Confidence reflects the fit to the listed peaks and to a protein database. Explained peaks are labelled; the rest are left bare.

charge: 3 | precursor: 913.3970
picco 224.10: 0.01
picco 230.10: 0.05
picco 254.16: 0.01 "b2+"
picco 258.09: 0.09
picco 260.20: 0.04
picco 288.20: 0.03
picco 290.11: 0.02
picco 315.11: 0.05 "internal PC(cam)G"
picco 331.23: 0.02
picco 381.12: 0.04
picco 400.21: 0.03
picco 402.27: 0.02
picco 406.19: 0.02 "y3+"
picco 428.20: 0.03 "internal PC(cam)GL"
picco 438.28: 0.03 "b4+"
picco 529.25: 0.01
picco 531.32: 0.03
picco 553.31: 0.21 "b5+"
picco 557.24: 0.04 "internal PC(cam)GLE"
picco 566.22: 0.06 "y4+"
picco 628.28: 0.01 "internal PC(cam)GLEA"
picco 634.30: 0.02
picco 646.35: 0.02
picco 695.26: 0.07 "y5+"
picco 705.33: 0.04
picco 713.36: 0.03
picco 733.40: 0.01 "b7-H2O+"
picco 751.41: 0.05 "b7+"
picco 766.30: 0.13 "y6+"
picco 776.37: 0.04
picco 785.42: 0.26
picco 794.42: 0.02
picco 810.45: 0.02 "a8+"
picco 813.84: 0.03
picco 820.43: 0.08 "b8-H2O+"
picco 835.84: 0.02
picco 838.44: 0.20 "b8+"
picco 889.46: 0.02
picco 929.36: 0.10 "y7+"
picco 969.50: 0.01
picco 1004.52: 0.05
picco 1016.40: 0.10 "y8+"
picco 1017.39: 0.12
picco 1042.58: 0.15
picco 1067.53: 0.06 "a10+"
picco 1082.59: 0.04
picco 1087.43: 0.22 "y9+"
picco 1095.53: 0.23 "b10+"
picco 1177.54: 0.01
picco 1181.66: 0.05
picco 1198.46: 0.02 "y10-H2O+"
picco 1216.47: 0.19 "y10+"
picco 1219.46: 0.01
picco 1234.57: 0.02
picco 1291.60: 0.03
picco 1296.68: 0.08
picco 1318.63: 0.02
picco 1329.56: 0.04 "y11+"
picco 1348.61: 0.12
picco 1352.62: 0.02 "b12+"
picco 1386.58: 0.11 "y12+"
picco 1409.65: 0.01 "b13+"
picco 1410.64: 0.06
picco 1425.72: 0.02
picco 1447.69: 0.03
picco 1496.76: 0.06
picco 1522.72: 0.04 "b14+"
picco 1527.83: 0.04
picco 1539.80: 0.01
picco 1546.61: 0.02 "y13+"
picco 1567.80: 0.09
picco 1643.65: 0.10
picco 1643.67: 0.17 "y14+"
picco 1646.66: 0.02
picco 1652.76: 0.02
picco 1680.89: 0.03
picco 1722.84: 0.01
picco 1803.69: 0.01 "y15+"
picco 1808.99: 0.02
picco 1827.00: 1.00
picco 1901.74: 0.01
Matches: {"RPAIDPTSPC(cam)PC(cam)GLEASYAEC(cam)C(cam)AR": 0.99}
Mods: carbamidomethylation on C10, carbamidomethylation on C12, carbamidomethylation on C21 and carbamidomethylation on C22
Molecular formula: C111H176N34O39S4
Theoretical neutral mass: 2737.1717 Da
Mass error: -0.9 ppm
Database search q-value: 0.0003
Protein: UPF0225 protein SRIMR7_00990 (SRIMR7_00990, A0ABY3YS08)
Residues: 9-32
Species: Streptomyces rimosus
Residues the ladder does not order: R1-P2, A3-I4, P6-T7, C22-R24

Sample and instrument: Organism: Streptomyces rimosus subsp. rimosus. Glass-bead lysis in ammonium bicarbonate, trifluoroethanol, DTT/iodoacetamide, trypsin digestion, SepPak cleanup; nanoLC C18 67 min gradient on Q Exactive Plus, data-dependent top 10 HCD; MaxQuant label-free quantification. enzyme=trypsin. These are deconvoluted peaks, so an ion of higher charge, the precursor included, can appear at its 1+ m/z.